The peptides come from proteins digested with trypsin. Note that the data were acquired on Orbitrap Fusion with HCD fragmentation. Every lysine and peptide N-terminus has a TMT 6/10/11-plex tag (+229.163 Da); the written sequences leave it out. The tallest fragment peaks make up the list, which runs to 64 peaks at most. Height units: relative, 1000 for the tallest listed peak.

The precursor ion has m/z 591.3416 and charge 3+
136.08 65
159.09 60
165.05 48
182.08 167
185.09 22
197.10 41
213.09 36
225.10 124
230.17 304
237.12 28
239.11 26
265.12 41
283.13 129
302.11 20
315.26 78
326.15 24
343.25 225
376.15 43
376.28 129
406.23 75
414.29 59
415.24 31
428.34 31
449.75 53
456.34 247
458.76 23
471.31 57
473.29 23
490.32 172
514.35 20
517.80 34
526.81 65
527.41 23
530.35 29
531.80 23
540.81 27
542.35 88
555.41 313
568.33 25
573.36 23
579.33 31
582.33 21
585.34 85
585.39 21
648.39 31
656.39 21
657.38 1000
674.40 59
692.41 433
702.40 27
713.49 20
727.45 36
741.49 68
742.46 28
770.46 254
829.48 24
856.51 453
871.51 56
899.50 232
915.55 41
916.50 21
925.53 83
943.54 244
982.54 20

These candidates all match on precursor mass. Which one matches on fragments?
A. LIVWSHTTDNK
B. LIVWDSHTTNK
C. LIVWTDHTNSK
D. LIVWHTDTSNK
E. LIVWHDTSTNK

B
Matched b and y fragment ions: 6 for A, 14 for B, 5 for C, 6 for D and 6 for E.

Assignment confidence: very high, 99%
Identified fragments:
mz,ion
159.09,imm(W)
197.10,SH-CO internal
225.10,SH internal
230.17,intact tag
239.11,HT internal
302.11,WD internal
315.26,a1
326.15,SHT internal
343.25,b1
376.28,y1
406.23,y5-H2O++
415.24,y5++
428.34,a2
449.75,y6-H2O++
456.34,b2
458.76,y6++
473.29,y2-NH3
490.32,y2
527.41,a3
531.80,b7-H2O++
540.81,b7++
555.41,b3
573.36,y3-H2O
582.33,b8-H2O++
585.34,precursor-H2O+++
674.40,y4-H2O
692.41,y4
713.49,a4
741.49,b4
829.48,y5
856.51,b5
915.55,a6
916.50,y6
925.53,b6-H2O
943.54,b6